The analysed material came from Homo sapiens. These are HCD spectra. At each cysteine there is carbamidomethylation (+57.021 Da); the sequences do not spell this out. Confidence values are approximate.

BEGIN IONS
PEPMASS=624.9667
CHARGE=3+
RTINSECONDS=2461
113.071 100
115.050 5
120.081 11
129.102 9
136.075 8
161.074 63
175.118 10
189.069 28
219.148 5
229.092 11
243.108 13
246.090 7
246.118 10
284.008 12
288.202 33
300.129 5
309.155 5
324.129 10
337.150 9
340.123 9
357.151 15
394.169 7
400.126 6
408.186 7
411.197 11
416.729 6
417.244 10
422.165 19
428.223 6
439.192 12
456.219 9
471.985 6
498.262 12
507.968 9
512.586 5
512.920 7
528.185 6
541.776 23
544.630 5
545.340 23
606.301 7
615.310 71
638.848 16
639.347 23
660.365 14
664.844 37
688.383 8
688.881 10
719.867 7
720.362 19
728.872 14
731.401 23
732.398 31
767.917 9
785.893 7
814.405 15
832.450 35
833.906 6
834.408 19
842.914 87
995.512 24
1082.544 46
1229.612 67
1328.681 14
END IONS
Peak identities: 842.914 (y15(2+)) | 615.310 (y10(2+)) | 1229.612 (y10) | 161.074 (a2) | 1082.544 (y9) | 664.844 (y11(2+)) | 832.450 (y7) | 288.202 (y2) | 189.069 (b2) | 995.512 (y8) | 541.776 (y9(2+)) | 731.401 (y6) | 545.340 (y4) | 720.362 (y12-NH3(2+)) | 834.408 (y15-NH3(2+)) | 357.151 (GGNQ internal) | 814.405 (y14(2+)) | 660.365 (y5) | 728.872 (y12(2+)) | 1328.681 (y11) | 243.108 (NQ internal) | 498.262 (y8(2+)) | 120.081 (immonium F) | 229.092 (GGN internal) | 175.118 (y1) | 417.244 (y3) | 136.075 (immonium Y) | 785.893 (y13(2+)) | 246.090 (b3) | 606.301 (y10-H2O(2+)) | 719.867 (y12-H2O(2+)) | 528.185 (b6-NH3) | 416.729 (y7(2+)) | 400.126 (b5-NH3) | 833.906 (y15-H2O(2+)) | 300.129 (GNQ internal) | 115.050 (GG internal)
Matches:
1) GMGGNQVFSYTAN(deam)KEIR, 99%
Monoisotopic mass: 1871.8836 Da; Error: -2.8 ppm; Intensity explained: 69%; Bond coverage: 15 of 16; From protein: Polypeptide N-acetylgalactosaminyltransferase 1 (GALNT1, Q10472); Residues: 461-477; Protein's organism: Homo sapiens; Precursor neutral mass: 1871.878 Da